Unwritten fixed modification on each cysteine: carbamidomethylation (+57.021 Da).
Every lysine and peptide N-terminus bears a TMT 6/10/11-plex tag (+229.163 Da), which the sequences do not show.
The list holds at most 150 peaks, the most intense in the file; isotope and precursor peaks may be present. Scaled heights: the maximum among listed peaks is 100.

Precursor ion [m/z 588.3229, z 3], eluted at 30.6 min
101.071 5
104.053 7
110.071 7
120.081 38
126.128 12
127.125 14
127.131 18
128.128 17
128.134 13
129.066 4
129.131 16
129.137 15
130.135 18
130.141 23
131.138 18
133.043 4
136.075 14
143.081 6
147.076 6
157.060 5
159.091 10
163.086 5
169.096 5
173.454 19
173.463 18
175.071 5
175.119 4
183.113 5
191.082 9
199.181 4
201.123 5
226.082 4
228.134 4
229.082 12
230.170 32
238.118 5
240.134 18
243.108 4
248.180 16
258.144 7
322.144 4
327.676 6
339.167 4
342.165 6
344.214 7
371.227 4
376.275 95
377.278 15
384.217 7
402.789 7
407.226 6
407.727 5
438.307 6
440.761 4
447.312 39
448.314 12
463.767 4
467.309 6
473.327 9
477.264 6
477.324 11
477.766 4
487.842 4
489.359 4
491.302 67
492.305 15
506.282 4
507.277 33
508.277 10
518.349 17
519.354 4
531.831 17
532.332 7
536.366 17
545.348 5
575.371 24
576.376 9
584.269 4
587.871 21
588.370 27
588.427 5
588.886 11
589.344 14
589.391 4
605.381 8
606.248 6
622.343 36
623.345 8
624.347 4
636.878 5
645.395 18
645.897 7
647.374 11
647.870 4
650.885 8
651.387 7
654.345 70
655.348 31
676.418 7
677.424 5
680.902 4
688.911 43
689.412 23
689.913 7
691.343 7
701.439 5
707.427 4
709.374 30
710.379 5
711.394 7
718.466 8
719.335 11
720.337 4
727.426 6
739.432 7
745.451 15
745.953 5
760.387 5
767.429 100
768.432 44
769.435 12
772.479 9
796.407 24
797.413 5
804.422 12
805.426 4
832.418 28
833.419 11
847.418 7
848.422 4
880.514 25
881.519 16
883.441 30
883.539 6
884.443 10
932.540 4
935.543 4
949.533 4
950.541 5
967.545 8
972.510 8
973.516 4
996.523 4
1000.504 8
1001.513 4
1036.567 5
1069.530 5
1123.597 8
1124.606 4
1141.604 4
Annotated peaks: 104.053 imm(M), 120.081 imm(F), 126.128 reporter ion, 127.125 reporter ion, 127.131 reporter ion, 128.128 reporter ion, 128.134 reporter ion, 129.131 reporter ion, 129.137 reporter ion, 130.135 reporter ion, 130.141 reporter ion, 131.138 reporter ion, 136.075 imm(Y), 147.076 SS-28 internal, 157.060 SS-18 internal, 175.071 SS internal, 183.113 LS-18 internal, 201.123 LS internal, 230.170 cleaved tag, 344.214 b1, 376.275 y1, 377.278 y1 M+1, 491.302 y2, 492.305 y2 M+1, 507.277 b2, 508.277 b2 M+1, 622.343 y3, 623.345 y3 M+1, 624.347 y3 M+2, 654.345 b3, 655.348 b3 M+1, 709.374 y4, 710.379 y4 M+1, 739.432 a4, 767.429 b4, 768.432 b4 M+1, 769.435 b4 M+2, 796.407 y5, 797.413 y5 M+1, 880.514 b5, 881.519 b5 M+1, 883.441 y6, 884.443 y6 M+1, 949.533 b6-18, 950.541 b6-18 M+1, 967.545 b6, 996.523 y7, 1036.567 b7-18, 1123.597 b8-18, 1124.606 b8-18 M+1, 1141.604 b8
Putative IDs: {"NYFLLSSSMDK": "99%"}
Mods: only the fixed ones | Matched intensity: 54% | Cleavages seen: 10 of 10 | Source protein: WD repeat-containing protein 44 (WDR44, Q5JSH3) | Measured neutral mass: 1761.947 Da

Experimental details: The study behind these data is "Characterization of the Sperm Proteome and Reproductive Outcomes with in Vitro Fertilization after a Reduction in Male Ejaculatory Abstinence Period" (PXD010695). Sample source (organism): Homo sapiens. Sample details: material: sperm from semen; clinical group: normal. Proteolysis: trypsin. Instrument = Orbitrap Fusion; fragmentation = HCD.